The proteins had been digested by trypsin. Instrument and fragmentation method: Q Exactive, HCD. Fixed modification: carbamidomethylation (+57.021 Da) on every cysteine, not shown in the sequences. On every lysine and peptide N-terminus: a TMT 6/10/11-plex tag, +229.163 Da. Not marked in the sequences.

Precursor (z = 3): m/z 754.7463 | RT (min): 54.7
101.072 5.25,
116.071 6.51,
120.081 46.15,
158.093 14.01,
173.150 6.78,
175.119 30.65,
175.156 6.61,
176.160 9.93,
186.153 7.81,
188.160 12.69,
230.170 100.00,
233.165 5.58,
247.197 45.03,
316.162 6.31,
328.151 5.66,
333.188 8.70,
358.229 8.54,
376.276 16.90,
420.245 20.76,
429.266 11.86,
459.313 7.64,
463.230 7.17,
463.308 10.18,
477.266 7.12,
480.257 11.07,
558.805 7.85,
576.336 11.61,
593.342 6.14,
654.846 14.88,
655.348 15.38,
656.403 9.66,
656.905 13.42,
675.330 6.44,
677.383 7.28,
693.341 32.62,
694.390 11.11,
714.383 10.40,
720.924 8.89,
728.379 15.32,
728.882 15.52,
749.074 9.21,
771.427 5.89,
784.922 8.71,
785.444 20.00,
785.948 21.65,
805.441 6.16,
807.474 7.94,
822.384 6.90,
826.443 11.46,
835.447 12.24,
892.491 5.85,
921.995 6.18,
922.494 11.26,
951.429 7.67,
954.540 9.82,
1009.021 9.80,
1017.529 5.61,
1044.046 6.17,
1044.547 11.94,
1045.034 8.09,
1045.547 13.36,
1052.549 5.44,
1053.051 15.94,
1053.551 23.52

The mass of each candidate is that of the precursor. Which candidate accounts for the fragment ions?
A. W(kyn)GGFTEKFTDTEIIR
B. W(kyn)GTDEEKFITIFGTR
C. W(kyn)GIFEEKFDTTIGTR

B. The matched b and y ions number 5 for A, 20 for B and 6 for C.

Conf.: 90%
Annotated peaks: 120.081 = F immonium | 158.093 = y1-NH3 | 175.119 = y1 | 230.170 = intact tag | 316.162 = y3-NH3 | 333.188 = y3 | 420.245 = b1 | 463.230 = y4-NH3 | 477.266 = b2 | 480.257 = y4 | 593.342 = y5 | 654.846 = b7++ | 655.348 = b7++ 13C | 656.403 = y9++ | 656.905 = y9++ 13C | 675.330 = b4-H2O | 693.341 = b4 | 694.390 = y6 | 720.924 = y10++ | 728.379 = b8++ | 728.882 = b8++ 13C | 749.074 = precursor-NH3+++ | 784.922 = b9++ | 785.444 = y11++ | 785.948 = y11++ 13C | 807.474 = y7 | 822.384 = b5 | 826.443 = b10-H2O++ | 835.447 = b10++ | 921.995 = y14++ | 922.494 = y14++ 13C | 951.429 = b6 | 954.540 = y8